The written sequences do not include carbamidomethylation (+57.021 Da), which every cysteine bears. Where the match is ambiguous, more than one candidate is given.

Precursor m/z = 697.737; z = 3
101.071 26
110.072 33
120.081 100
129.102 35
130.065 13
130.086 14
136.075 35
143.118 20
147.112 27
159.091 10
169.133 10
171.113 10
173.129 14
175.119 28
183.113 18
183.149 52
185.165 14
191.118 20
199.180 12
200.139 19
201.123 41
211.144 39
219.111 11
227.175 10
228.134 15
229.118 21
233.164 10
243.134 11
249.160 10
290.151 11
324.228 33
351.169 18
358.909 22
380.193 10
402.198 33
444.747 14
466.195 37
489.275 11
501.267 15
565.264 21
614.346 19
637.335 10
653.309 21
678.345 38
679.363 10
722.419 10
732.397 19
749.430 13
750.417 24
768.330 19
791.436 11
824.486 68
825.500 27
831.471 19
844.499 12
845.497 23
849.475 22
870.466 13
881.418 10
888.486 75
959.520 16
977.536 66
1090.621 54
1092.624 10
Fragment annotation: 147.112 is y1 | 351.169 is y3 | 466.195 is y4 | 565.264 is y5 | 678.345 is y6 | 791.436 is y7 | 888.486 is y8 | 444.747 is y8++ | 229.118 is b2 | 637.335 is b6 | 750.417 is b7 | 849.475 is b8 | 977.536 is b9 | 489.275 is b9++ | 1090.621 is b10 | 129.102 is y1-H2O | 130.086 is y1-NH3 | 402.198 is y4-CH4SO | 501.267 is y5-CH4SO | 614.346 is y6-CH4SO | 824.486 is y8-CH4SO | 732.397 is b7-H2O | 831.471 is b8-H2O | 959.520 is b9-H2O | 201.123 is a2 | 722.419 is a7 | 324.228 is int LIP | 101.071 is imm Q | 110.072 is imm H
Peptide candidates:
#1 EVLASHLVQLIPILVN(+0.98)GM(+15.99)K	99%
PTMs: deamidation on N16 and oxidation on M18
Intensity explained: 55%
Bond coverage: 13 of 18
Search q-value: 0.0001
Source protein: Transportin-2 (TNPO2, O14787)
Residues: 289-307

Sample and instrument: Sample: Homo sapiens. Sample details: strain: VCaP; material: prostate cancer cell line. Peptides were generated by digestion with trypsin. Spectra from Q Exactive Plus, fragmentation method HCD.